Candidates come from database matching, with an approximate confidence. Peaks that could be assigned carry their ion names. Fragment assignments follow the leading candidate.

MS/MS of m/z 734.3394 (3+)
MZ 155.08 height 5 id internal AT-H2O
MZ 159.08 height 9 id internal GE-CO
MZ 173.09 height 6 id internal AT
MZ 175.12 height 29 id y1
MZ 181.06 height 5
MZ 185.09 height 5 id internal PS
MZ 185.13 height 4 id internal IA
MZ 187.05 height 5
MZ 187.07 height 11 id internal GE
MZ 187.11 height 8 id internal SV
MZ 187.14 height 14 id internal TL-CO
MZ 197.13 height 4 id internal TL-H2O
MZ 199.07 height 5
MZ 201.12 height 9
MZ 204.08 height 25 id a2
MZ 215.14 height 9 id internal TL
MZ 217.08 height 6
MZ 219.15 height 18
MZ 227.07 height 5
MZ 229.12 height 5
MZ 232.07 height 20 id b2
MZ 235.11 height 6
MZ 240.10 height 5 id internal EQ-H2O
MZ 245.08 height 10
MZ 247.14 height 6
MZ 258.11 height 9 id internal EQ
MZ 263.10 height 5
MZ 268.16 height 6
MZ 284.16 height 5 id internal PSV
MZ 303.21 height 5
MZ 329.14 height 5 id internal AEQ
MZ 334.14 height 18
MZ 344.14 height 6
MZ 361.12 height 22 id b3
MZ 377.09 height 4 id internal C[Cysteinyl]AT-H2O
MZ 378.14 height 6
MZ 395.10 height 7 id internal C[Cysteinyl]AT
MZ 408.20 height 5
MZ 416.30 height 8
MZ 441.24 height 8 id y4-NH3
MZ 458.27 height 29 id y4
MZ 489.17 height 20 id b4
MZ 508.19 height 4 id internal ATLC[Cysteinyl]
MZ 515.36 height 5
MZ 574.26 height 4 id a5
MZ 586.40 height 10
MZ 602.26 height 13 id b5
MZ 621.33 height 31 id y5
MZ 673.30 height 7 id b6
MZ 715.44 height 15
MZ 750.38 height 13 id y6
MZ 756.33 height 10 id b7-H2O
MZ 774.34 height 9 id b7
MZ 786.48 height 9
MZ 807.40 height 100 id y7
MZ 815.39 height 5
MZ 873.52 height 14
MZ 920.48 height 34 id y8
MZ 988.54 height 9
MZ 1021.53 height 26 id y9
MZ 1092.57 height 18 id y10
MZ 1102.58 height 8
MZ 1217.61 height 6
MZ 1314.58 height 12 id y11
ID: C[Carbamidomethyl]AEQIATLC[Cysteinyl]ATLGEYPSVR
Match confidence: 0.90
Modified residues: carbamidomethylation on C1 and cysteinylation on C9
Molecular formula: C91H149N25O32S3
Share of listed intensity explained: 71%
Bond coverage: 15 of 18
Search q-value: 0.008
Neutral mass: 2199.996 Da
Residues whose order the peaks leave open: C1-A2, P16-V18

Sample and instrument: The study's record names Homo sapiens and Doryteuthis pealeii. Protease used: trypsin. The instrument was Orbitrap Exploris 480, and the fragmentation method was HCD.